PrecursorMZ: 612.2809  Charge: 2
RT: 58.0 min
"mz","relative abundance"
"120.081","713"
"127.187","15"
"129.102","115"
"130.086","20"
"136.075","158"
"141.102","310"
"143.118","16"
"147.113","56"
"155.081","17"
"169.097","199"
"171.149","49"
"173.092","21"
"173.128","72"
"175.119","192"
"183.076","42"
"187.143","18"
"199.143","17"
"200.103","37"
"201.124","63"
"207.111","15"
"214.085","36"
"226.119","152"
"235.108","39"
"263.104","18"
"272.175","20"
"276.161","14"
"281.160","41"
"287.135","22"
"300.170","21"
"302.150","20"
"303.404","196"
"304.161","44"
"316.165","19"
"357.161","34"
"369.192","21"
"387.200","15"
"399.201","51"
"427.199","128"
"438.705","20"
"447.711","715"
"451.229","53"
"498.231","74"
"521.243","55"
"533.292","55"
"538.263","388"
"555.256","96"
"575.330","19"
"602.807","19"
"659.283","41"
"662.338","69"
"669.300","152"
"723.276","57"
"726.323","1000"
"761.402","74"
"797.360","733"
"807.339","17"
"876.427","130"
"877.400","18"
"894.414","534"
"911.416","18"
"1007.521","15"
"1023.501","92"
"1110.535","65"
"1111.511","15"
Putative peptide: (pyro)-QAFPAGMSFER
Probability correct: 99%
Molecular formula: C55H78N14O16S
Explained intensity: 77%
Precursor neutral mass: 1222.547 Da
Order taken from the database: Q1-A2
Peak labels: 726.323 [y6]; 797.360 [y7]; 447.711 [y8++]; 120.081 [imm F]; 894.414 [y8]; 538.263 [y4]; 141.102 [internal-PA-CO]; 169.097 [internal-PA]; 175.119 [y1]; 226.119 [internal-PAG]; 669.300 [y5]; 427.199 [b4]; 555.256 [b6]; 498.231 [b5]; 521.243 [y9++]; 451.229 [y3]; 399.201 [a4]; 304.161 [y2]; 183.076 [b2]; 235.108 [internal-SF]; 357.161 [internal-PAGM]; 287.135 [y2-NH3]; 438.705 [y8-H2O++]; 302.150 [a3]; 316.165 [internal-AFP]; 155.081 [a2]; 387.200 [internal-AFPA]; 207.111 [internal-SF-CO]
Further peaks fit a co-eluting peptide: LSFDVEGSIEK, 2+, precursor 612.31. Ions: 147.113 [y1]; 201.124 [b2]; 533.292 [y5]; 662.338 [y6]; 761.402 [y7]; 876.427 [y8]; 1023.501 [y9]; 1110.535 [y10]

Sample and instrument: Digestion was done with trypsin. MS/MS fragmentation: HCD.